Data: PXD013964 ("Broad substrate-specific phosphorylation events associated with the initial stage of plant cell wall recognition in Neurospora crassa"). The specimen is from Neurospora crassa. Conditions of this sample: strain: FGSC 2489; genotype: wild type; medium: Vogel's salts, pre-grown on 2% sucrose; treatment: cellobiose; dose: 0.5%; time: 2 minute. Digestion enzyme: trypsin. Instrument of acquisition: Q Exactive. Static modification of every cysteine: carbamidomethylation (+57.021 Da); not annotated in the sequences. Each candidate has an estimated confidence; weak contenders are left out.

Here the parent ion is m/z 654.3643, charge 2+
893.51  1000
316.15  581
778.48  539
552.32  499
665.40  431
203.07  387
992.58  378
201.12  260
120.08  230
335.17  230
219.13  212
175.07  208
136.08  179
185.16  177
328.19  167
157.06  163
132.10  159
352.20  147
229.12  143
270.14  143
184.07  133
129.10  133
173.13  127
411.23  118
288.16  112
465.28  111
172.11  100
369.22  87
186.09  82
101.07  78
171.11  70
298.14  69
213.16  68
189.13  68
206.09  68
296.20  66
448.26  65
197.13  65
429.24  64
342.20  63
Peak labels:
- 189.13: y1 +R[Methyl]
- 352.20: y2 +Y
- 465.28: y3 +L
- 552.32: y4 +S
- 665.40: y5 +L
- 778.48: y6 +L
- 893.51: y7 +D
- 992.58: y8 +V
- 203.07: b2 +SD
- 316.15: b3 +L
- 172.11: y1-NH3
- 335.17: y2-NH3
- 448.26: y3-NH3
- 298.14: b3-H2O
- 175.07: a2
- 288.16: a3
- 173.13: internal LS-CO
- 185.16: internal LV-CO
- 201.12: internal LS
- 213.16: internal LV
- 229.12: internal DL
- 328.19: internal DLV
- 342.20: internal DLL
- 429.24: internal DLLS
- 136.08: imm(Y)
Best hit: SDLVDLLSLYR[Methyl] [high]
Modifications: methylation on R11; Elemental formula: C59H98N14O19; Mass error: +0.6 ppm; Bond coverage: 9 of 10; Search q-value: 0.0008; Measured neutral mass: 1306.714 Da